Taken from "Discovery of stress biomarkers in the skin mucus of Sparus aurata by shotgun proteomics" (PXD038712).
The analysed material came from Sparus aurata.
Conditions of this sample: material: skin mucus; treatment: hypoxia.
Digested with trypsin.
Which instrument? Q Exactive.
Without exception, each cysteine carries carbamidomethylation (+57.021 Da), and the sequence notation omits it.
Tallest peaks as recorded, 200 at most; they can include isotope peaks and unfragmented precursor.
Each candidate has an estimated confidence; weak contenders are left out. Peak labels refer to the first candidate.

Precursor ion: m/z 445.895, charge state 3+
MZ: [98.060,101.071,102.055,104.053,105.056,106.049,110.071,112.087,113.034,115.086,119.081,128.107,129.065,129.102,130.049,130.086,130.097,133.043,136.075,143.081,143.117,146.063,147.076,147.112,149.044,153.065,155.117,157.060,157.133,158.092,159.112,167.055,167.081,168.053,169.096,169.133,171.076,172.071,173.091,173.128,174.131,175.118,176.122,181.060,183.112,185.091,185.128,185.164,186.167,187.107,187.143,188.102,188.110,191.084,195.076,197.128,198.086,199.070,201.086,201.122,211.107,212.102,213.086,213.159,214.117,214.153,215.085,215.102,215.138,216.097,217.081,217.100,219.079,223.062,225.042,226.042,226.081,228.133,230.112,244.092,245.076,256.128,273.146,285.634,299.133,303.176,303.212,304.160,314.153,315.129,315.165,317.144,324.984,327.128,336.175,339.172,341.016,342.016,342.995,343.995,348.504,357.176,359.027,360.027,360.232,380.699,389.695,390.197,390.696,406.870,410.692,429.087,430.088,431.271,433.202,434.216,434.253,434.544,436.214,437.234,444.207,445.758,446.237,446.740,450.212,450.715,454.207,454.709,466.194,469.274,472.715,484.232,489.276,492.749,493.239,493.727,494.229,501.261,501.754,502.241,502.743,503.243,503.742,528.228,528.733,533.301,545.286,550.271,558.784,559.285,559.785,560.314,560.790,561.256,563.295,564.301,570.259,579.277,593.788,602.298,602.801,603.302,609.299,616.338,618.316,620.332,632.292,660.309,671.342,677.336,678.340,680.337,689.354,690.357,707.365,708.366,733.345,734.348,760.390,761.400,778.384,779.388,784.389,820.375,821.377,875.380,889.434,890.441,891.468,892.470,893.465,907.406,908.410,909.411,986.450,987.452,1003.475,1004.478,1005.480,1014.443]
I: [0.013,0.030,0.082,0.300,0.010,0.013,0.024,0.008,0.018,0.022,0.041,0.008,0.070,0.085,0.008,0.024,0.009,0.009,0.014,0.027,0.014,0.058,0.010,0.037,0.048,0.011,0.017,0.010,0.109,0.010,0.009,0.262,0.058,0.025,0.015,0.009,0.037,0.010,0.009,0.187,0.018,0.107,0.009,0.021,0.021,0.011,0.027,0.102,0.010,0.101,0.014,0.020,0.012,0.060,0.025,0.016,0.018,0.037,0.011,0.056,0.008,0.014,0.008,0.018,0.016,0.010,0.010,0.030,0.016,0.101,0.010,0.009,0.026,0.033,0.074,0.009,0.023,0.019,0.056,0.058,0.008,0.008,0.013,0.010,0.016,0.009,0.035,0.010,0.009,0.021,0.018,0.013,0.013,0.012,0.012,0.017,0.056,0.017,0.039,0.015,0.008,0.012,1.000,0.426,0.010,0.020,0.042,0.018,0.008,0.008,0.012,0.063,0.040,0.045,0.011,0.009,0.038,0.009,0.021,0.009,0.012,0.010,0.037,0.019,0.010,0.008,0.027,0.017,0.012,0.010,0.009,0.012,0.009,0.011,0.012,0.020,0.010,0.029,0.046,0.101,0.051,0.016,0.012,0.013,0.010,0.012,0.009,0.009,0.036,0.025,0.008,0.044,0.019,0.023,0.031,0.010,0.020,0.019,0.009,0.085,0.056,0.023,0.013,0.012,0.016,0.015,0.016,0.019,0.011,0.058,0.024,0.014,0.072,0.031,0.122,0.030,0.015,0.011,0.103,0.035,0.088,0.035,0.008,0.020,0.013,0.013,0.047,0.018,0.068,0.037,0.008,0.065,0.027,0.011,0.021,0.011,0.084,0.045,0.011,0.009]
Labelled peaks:
104.053 → imm(M)
175.118 → y1
216.097 → b2
778.384 → y6
102.055 → imm(E)
891.468 → y7
677.336 → y5
501.754 → y8-17(2+)
389.695 → y6(2+)
434.253 → y3
199.070 → b2-17
892.470 → y7 M+1
303.212 → y2
779.388 → y6 M+1
563.295 → y4
101.071 → imm(Q)
501.261 → y8-18(2+)
678.340 → y5 M+1
188.102 → a2
560.790 → y9(2+)
660.309 → y5-17
390.197 → y6(2+) M+1
198.086 → b2-18
339.172 → y5(2+)
299.133 → b3-18
317.144 → b3
609.299 → y10-17(2+)
273.146 → y4-18(2+)
105.056 → imm(M) M+1
564.301 → y4 M+1
158.092 → y1-17
545.286 → y4-18
217.100 → b2 M+1
176.122 → y1 M+1
437.234 → y7-18(2+)
390.696 → y6(2+) M+2
112.087 → imm(R-17)
Peptide call: TNTQLTNEMKR (prob. 99%)
PTMs: none; Elemental formula: C53H94N18O20S; Calculated monoisotopic mass: 1334.6612 Da; Bond coverage: 9 of 10; Observed mass: 1334.663 Da; Order taken from the database: T1-N2
Likely interfering peptide: MSINEAEEQRK [z=3] - y1 147.112, b2 219.079, y3 431.271, y4 560.314, y5 689.354, y6 760.390, y7 889.434, y8 1003.475